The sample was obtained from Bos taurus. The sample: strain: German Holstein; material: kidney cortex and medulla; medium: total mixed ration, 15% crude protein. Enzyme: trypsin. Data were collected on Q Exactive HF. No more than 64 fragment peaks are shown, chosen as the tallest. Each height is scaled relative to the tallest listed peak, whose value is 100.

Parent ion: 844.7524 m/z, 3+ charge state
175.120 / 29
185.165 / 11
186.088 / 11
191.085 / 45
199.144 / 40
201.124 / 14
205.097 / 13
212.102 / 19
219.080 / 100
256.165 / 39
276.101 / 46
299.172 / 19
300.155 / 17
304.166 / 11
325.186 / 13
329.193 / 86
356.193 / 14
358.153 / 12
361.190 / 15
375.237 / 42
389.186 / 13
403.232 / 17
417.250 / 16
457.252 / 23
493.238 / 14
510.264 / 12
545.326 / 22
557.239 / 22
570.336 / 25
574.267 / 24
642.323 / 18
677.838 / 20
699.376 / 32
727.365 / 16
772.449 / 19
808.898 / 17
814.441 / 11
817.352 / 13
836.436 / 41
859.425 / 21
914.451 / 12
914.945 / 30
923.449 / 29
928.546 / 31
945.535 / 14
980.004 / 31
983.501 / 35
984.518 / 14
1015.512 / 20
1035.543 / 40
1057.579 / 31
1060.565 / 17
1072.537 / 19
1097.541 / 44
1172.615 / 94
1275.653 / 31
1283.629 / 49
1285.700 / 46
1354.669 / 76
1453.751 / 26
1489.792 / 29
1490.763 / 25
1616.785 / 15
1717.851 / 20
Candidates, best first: {"M[+15.9949]AGLNAIQTYVAWNFHELQPGR": "99%"}
PTMs: oxidation on M1
Calculated mass: 2531.2380 Da
Error: -1.0 ppm
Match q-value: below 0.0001
From protein: Beta-galactosidase (GLB1, Q58D55)
Location: 73-94
Precursor neutral mass: 2531.235 Da
Order taken from the database: M1-A2, P20-G21
Fragment ions:
- 175.120: y1
- 329.193: y3
- 457.252: y4
- 570.336: y5
- 699.376: y6
- 836.436: y7
- 983.501: y8
- 1097.541: y9
- 1283.629: y10
- 642.323: y10++
- 1354.669: y11
- 677.838: y11++
- 1453.751: y12
- 727.365: y12++
- 1616.785: y13
- 808.898: y13++
- 1717.851: y14
- 859.425: y14++
- 923.449: y15++
- 980.004: y16++
- 1015.512: y17++
- 1072.537: y18++
- 219.080: b2
- 276.101: b3
- 389.186: b4
- 574.267: b6
- 914.451: y15-H2O++
- 914.945: y15-NH3++
- 212.102: b3-CH4SO
- 325.186: b4-CH4SO
- 510.264: b6-CH4SO
- 557.239: b6-NH3
- 191.085: a2
- 361.190: a4
- 186.088: int NA
- 299.172: int LNA
- 356.193: int AGLN
Likely co-fragmented peptide: VVGFIDEGVNIGLEVK, 2+, precursor 844.47. Ions: b2 199.144, b3 256.165, b4 403.232, y5 545.326, y9 928.546, y11 1172.615, y12 1285.700, y14 1489.792